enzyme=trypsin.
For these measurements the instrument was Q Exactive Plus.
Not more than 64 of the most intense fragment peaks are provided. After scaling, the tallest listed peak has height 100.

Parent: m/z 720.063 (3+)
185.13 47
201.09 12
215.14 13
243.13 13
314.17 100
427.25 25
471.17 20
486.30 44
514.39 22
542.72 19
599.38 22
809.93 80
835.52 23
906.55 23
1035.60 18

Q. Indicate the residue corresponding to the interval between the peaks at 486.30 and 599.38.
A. The observed gap, 113.08, agrees with the residue mass of leucine or isoleucine (L/I), 113.08.

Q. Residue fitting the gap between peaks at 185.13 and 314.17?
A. Spacing 129.04 -> glutamate (E), residue mass 129.04.

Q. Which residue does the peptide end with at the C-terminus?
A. Residue: arginine (R).

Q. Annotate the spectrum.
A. y4 (486.30), y5 +L (599.38), y7 +HV (835.52), y8 +A (906.55), y9 +E (1035.60), y14²⁺ (809.93), b2 +IA (185.13), b3 +E (314.17), b4 +L (427.25), internal AE (201.09), internal TL (215.14), internal EL (243.13), internal PEED (471.17)

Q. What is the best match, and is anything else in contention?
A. IAELLPEEDLEAHVLPTLR
ID confidence: almost certain
Also possible: -